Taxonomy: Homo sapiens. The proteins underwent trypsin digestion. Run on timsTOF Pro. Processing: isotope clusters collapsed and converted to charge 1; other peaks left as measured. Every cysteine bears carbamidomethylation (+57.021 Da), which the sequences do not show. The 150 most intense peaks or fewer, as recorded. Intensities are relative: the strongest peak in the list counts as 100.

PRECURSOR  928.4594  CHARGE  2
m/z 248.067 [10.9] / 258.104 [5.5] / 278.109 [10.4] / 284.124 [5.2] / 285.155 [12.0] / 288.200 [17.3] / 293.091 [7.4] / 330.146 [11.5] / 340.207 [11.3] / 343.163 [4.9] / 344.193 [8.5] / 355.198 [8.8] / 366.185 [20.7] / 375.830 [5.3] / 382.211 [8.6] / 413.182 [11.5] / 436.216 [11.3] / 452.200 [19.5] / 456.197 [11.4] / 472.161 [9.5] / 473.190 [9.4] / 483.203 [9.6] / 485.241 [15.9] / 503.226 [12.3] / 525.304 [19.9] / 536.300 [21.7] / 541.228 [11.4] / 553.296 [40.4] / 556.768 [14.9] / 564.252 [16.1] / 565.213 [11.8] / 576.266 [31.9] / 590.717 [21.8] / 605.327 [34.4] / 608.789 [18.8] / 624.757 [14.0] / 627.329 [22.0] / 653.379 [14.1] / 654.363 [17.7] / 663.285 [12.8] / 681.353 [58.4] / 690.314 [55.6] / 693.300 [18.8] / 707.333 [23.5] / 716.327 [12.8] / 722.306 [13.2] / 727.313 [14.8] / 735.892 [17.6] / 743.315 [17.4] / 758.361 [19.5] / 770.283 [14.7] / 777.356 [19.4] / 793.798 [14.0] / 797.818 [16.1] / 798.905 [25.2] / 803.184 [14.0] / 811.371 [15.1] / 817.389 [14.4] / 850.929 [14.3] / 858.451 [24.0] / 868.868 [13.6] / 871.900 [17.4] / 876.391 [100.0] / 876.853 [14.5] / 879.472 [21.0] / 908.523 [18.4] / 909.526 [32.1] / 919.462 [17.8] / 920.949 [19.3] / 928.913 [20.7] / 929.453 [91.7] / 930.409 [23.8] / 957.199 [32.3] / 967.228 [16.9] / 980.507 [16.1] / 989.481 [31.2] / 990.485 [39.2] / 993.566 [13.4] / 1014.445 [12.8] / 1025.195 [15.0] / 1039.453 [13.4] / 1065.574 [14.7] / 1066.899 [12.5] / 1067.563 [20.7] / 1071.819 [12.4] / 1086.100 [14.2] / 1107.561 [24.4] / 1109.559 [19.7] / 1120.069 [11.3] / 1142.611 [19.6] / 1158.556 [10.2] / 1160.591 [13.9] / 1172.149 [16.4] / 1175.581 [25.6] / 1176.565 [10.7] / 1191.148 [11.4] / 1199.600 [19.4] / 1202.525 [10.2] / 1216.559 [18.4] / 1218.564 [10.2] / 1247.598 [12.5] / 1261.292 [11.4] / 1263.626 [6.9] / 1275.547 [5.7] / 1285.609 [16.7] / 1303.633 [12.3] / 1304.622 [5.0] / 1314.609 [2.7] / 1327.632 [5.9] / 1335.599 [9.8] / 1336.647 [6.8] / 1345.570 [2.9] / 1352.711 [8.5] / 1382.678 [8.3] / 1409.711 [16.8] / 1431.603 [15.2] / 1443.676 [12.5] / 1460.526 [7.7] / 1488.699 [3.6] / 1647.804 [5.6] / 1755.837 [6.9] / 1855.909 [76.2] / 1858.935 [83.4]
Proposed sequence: PIQDVQWLWNQDASR
Confidence: 0.75
Next best: another sequence or form 0.25
Precursor neutral mass: 1854.904 Da
Annotated peaks: 343.163 internal QDV | 436.216 b4-H2O | 525.304 a5 | 553.296 b5 | 576.266 y5 | 681.353 b6 | 690.314 y6 | 876.391 y7 | 919.462 precursor-H2O^2+ | 980.507 b8 | 989.481 y8 | 1158.556 y9-NH3 | 1175.581 y9 | 1263.626 b10-NH3 | 1285.609 y10-H2O | 1303.633 y10 | 1855.909 precursor